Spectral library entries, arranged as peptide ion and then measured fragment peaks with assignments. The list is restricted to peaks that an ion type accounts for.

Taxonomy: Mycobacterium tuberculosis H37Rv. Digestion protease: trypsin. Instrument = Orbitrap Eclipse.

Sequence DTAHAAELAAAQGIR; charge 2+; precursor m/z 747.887
110.071	608	immonium H
158.092	143	y1-NH3
175.119	920	y1
199.072	122	b2-H2O
280.141	100	AHA internal
385.211	89	AAEL internal
397.184	246	a4
425.179	258	b4
456.253	90	y4-NH3
496.219	177	b5
544.311	90	y5
595.317	88	y12-H2O^2
686.387	226	y7
696.299	119	b7
799.484	193	y8
928.520	303	y9
999.559	593	y10
1070.597	999	y11
1207.637	91	y12
ID confidence: confident, 99%

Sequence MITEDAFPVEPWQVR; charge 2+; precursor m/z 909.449
120.081	96	immonium F
175.119	94	y1
187.071	36	DA internal
197.128	35	PV internal
217.137	180	a2
219.113	33	AF internal
231.097	37	TE internal
245.132	60	b2
326.172	39	PVE internal
334.139	34	DAF internal
346.125	130	TED internal
412.200	40	PWQ internal
417.164	66	TEDA internal
643.282	38	b6-H2O
668.346	44	y5-NH3
685.379	334	y5
814.422	74	y6
913.491	48	y7
1010.543	999	y8
1157.609	181	y9
1228.651	112	y10
1343.676	50	y11
ID confidence: confident, 99%

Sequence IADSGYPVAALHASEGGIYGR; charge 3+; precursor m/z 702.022
136.076	122	immonium Y
157.133	310	a2
175.119	150	y1
185.128	196	b2
268.167	127	PVA internal
300.157	171	b3
339.205	124	PVAA internal
523.756	117	y10^2
589.351	101	PVAALH internal
651.332	189	y13^2
749.398	999	y15^2
830.930	111	y16^2
831.427	142	y16^2+i
838.407	297	y8
859.439	136	y17^2
902.960	135	y18^2
903.461	230	y18^2+i
909.446	462	y9
960.473	203	y19^2
995.980	108	y20^2
1046.503	545	y10
1159.581	147	y11
1230.627	161	y12
1301.656	194	y13
ID confidence: confident, 99%